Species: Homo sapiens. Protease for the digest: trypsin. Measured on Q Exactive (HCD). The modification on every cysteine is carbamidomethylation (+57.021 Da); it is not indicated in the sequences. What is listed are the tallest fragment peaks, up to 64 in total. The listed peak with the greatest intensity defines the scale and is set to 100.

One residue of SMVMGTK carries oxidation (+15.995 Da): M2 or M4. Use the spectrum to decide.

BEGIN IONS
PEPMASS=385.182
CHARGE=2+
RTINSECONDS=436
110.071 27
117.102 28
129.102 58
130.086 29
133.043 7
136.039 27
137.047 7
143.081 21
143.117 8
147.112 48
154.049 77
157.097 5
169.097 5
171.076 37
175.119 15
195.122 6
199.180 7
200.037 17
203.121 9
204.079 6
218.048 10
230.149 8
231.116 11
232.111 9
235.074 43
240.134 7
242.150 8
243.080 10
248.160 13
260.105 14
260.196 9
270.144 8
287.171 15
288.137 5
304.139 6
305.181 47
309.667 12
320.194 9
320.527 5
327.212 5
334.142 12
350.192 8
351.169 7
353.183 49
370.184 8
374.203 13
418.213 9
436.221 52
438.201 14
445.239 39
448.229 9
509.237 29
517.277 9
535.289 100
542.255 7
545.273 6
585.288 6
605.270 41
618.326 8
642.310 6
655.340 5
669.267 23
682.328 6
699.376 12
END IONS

The site turns out to be M2: SM(+15.99)VMGTK. Checked against b2 at 235.074, y4 at 436.221 and y5 at 535.289: M2 fits, no fit for M4.

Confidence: 99%
Ion assignments: 147.112: y1, 248.160: y2, 305.181: y3, 436.221: y4, 535.289: y5, 682.328: y6, 235.074: b2, 334.142: b3, 129.102: y1-18, 130.086: y1-17, 230.149: y2-18, 287.171: y3-18, 418.213: y4-18, 517.277: y5-18, 618.326: y6-64, 171.076: b2-64, 270.144: b3-64, 353.183: p-64(2+), 288.137: VMG internal